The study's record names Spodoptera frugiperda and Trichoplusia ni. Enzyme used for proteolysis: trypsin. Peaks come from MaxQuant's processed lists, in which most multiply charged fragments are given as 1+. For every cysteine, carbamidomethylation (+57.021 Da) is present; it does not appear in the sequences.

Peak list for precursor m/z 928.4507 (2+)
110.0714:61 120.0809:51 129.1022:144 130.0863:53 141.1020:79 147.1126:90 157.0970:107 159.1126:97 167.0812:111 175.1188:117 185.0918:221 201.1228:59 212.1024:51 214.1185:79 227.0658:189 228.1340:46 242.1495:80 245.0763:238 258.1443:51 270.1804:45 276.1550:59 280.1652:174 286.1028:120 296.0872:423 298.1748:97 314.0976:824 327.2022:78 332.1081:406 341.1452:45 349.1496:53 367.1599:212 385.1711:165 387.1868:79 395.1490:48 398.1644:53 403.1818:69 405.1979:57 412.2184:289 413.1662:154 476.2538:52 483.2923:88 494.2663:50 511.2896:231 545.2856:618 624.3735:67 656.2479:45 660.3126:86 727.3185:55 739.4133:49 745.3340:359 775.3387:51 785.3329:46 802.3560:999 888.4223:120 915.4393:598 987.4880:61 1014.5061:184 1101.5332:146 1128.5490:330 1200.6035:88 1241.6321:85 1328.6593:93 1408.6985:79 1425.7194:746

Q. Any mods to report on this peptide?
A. No, there is none to report.

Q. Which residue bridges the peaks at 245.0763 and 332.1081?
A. Subtraction gives 87.0318, which matches the residue mass of serine (S) (87.0320).

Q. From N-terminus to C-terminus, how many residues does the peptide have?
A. 17 amino acid residues.

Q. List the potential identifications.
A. EDSVPSINVLGPNEEEK
ID confidence: 99%

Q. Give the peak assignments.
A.
129.10	y1-18
130.09	y1-17
147.11	y1
157.10	int PS-28
167.08	int PS-18
185.09	int PS
201.12	int SI
212.10	int PN
214.12	int NV
227.07	b2-18
228.13	int IN
245.08	b2
258.14	y2-18
270.18	int VLG
276.16	y2
280.17	int PSI-18
298.17	int PSI
314.10	b3-18
327.20	int INV
332.11	b3
341.15	int PNE
387.19	y3-18
398.16	int GPNE
405.20	y3
412.22	int PSIN
413.17	b4-18
511.29	int PSINV
624.37	int PSINVL
727.32	y6-18
745.33	y6
785.33	y7-17
802.36	y7
915.44	y8
1014.51	y9
1128.55	y10
1241.63	y11
1328.66	y12
1408.70	y13-17
1425.72	y13

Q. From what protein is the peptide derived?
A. Uncharacterized protein LOC118266593 isoform X1 (LOC118266593, A0A9R0EHY7, Spodoptera frugiperda), residues 480 to 496 (not unique: other genes encoding it, 1).

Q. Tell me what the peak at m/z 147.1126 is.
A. The m/z 147.1126 peak is y1, meaning the last residue (K), charge 1+.

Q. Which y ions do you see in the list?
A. y1, y2, y3, y6, y7, y8, y9, y10, y11, y12 and y13.